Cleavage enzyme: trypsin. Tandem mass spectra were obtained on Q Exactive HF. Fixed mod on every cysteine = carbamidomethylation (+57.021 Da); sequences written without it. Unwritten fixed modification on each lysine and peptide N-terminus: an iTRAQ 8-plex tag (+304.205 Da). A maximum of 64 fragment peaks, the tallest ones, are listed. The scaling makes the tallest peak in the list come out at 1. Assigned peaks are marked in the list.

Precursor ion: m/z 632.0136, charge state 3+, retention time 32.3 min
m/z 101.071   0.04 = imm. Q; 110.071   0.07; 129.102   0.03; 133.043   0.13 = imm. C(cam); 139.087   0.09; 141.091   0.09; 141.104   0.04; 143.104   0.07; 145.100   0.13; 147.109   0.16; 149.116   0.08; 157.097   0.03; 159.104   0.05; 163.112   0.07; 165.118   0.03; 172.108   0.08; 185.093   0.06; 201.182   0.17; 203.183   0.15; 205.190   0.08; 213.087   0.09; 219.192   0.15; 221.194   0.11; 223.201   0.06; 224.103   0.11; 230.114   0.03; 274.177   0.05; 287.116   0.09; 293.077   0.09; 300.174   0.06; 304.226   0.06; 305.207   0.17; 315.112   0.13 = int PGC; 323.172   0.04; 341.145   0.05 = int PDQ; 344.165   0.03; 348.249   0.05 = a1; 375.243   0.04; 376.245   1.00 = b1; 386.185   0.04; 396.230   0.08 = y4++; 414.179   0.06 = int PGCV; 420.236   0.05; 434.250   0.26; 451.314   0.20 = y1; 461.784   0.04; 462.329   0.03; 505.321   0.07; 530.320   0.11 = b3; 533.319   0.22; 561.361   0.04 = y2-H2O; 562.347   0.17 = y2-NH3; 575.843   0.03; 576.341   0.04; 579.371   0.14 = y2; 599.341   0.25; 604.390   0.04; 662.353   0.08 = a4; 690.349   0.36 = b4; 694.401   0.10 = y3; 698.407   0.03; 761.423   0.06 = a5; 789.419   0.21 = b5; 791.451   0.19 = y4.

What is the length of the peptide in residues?
12 amino acid residues.

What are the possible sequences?
#1 APGCVLSNPDQK - very strong

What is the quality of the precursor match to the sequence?
Error -2.6 ppm vs. calculated m/z 632.0153.

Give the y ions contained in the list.
y1, y2, y3 and y4.

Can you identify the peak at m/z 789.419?
Peak at m/z 789.419, assigned b5: the first 5 residues (APGCV), charge 1+.

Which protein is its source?
Nuclear factor 1 (A0A8C2QV45), residues 137 to 148 (not unique: other genes encoding it, 10).